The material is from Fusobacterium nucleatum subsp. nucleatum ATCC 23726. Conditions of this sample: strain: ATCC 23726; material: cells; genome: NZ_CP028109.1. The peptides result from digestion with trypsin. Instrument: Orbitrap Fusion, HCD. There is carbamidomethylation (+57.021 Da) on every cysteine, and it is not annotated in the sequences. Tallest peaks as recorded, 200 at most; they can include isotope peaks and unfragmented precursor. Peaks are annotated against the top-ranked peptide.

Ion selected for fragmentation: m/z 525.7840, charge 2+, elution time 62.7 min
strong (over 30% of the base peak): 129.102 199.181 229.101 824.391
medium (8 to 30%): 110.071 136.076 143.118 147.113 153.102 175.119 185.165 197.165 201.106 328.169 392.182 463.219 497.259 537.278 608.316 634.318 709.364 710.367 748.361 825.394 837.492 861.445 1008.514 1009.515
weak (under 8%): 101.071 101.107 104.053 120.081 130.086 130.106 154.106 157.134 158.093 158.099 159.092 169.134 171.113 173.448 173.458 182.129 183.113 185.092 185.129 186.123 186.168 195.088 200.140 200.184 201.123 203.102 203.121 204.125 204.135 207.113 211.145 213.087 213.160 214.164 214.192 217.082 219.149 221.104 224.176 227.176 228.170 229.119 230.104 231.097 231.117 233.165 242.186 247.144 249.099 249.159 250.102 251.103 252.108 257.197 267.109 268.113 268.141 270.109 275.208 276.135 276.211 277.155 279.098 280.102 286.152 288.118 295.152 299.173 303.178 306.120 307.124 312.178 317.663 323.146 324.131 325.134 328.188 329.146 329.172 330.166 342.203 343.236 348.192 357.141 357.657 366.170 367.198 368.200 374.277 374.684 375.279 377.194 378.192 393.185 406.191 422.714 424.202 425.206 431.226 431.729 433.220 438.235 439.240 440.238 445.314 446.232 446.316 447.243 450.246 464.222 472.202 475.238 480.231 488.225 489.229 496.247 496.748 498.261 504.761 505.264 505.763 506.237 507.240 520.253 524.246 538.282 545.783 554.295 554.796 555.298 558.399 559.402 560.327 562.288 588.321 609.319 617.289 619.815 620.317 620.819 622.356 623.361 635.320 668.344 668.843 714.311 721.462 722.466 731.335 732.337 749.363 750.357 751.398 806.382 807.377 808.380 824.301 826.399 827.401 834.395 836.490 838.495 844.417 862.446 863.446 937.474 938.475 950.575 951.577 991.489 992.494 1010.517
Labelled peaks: y1 +R = 175.119 | y2 +Q = 303.178 | y3 +F = 450.246 | y4 +S = 537.278 | y5 +A = 608.316 | y6 +T = 709.364 | y7 +D = 824.391 | y8 +I = 937.474 | b2 +LI = 227.176 | b3 +D = 342.203 | y1-NH3 = 158.093 | y2-NH3 = 286.152 | y3-NH3 = 433.220 | y4-NH3 = 520.253 | y7-H2O = 806.382 | a2 = 199.181 | internal DTA-H2O = 270.109 | internal DTA = 288.118 | internal IDT = 330.166 | imm. Q = 101.071 | imm. F = 120.081 | a2 13C = 200.184 | y4 13C = 538.282 | y5 13C = 609.319 | y6 13C = 710.367 | y7 13C = 825.394 | y7 13C2 = 826.399 | y7 13C3 = 827.401 | y8 13C = 938.475
Peptide candidates:
1) LIDTASFQR [high]
Molecular formula: C46H75N13O15; Calculated monoisotopic mass: 1049.5506 Da; Protein match: Putative dGTPase (HMPREF0397_0149, D5RAB4); Residues: 23-31; Observed mass: 1049.553 Da; Residues the ladder does not order: none
Another precursor seems to contribute: KIPMVFLNHGQHR (3+), giving b2 = 242.186 | y2 = 312.178 | y3 = 440.238 | y4 = 497.259 | y5 = 634.318 | y6 = 748.361 | y7 = 861.445 | y8 = 1008.514